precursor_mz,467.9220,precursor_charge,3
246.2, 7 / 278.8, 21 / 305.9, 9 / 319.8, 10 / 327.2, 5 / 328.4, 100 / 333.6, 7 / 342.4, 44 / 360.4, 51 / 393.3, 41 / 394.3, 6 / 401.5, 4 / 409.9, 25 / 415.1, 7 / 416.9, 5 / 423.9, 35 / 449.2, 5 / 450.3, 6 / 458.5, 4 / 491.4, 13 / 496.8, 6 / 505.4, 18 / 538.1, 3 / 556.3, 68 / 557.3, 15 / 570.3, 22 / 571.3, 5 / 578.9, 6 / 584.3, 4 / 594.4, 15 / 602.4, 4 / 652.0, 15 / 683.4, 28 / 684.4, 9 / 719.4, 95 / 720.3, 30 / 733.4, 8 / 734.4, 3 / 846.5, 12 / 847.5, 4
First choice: VDKNILYYFAR (very high)
Mods: none
Chemical formula: C67H100N16O17
Monoisotopic mass: 1400.7452 Da
Precursor mass error: -0.8 ppm
Explained intensity: 71%
Order taken from the database: K3-I5, A10-R11
Marked peaks: 246.2 (y2); 278.8 (y4^2); 342.4 (b6^2); 360.4 (y5^2); 393.3 (y3); 394.3 (y3 iso1); 416.9 (y6^2); 423.9 (b7^2); 505.4 (b8^2); 556.3 (y4); 557.3 (y4 iso1); 570.3 (b5); 571.3 (b5 iso1); 578.9 (b9^2); 594.4 (y9^2); 652.0 (y10^2); 683.4 (b6); 684.4 (b6 iso1); 719.4 (y5); 720.3 (y5 iso1); 846.5 (b7); 847.5 (b7 iso1)

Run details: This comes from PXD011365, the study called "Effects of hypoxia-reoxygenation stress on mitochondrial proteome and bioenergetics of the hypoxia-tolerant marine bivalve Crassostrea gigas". The origin of the sample is Magallana gigas. Conditions of this sample: material: gill mitochondria; extract: phosphoprotein-enriched mitochondrial proteins. The digestion used trypsin. Expect fragment mass errors of up to 0.5 m/z.